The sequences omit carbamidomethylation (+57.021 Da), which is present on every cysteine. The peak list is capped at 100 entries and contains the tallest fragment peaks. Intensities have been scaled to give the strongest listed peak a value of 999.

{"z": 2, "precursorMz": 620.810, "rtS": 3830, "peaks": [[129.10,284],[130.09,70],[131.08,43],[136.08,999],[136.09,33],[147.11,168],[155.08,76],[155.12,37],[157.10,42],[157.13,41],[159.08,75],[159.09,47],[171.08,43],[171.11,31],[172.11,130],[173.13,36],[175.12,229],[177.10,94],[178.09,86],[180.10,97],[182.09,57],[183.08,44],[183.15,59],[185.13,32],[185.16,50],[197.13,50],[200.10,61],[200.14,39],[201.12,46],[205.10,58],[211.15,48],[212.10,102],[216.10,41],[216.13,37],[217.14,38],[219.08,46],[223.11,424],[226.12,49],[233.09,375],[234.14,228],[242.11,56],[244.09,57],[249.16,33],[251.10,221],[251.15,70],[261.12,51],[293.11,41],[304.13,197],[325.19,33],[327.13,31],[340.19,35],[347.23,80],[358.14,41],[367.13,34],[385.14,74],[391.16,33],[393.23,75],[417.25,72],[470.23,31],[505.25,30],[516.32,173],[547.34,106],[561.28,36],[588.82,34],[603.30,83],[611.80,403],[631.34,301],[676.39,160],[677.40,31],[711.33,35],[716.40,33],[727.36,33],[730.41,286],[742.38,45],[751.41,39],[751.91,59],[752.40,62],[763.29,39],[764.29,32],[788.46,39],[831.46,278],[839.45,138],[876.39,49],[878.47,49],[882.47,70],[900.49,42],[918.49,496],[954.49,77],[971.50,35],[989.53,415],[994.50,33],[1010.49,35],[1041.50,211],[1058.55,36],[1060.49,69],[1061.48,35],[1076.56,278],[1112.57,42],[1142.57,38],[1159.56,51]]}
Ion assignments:
y1 +K: 147.11
y2 +S: 234.14
y3 +I: 347.23
y5 +SL: 547.34
y6 +E: 676.39
y7 +Y: 839.45
y8 +D: 954.49
y9 +S: 1041.50
y10 +A: 1112.57
b2 +QA: 200.10
y1-H2O: 129.10
y1-NH3: 130.09
y2-H2O: 216.13
b2-H2O: 182.09
b2-NH3: 183.08
b4-NH3: 385.14
b7-H2O: 763.29
b7-NH3: 764.29
b8-H2O: 876.39
a2: 172.11
precursor-H2O^2+: 611.80
immonium Y: 136.08
Candidate peptides:
* QASDYESLISK (prob. 90%)
Molecular formula: C53H85N13O21 | Monoisotopic mass: 1239.5983 Da | Bond coverage: 9 of 10 | Order taken from the database: S7-L8

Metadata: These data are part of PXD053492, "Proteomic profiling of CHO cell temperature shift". The sample was prepared from Cricetulus griseus. The study asks how lowering culture temperature changes the proteome of a monoclonal antibody-producing CHO-K1 cell line. Shake-flask cultures were grown at 37 °C, and after 48 h some flasks were shifted to 31 °C while the others stayed at 37 °C. Cells were sampled for label-free LC-MS/MS proteomics. Sample conditions: strain: CHO-K1 (monoclonal antibody producing); material: cells; medium: SFM-II; treatment: 37 °C (no shift). The proteins had been digested by trypsin. Spectra were recorded on Orbitrap Eclipse using HCD fragmentation.